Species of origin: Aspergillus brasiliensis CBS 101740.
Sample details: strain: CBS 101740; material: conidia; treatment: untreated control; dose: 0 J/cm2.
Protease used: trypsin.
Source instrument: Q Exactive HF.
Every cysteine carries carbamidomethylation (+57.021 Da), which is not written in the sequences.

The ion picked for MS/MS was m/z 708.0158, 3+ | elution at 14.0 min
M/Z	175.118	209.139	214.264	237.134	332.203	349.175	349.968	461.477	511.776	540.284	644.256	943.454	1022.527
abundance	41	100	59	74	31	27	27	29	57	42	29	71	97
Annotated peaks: y(1) (175.12), y(4) (540.28), y(8) (1022.53), y(8)++ (511.78), y(15)++ (943.45), b(2) (237.13), b(3)-H2O (332.20), a(2) (209.14)
Sequence: HVIYNTDQEPKQEHLDR (probable, 90%)
Modified residues: none | Intensity explained: 75% | Backbone bonds with an ion: 4 of 16 | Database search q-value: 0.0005 | Protein's organism: Aspergillus brasiliensis | Observed mass: 2121.026 Da | Order not shown by the fragments: H1-V2, I3-E9, P10-E13, H14-D16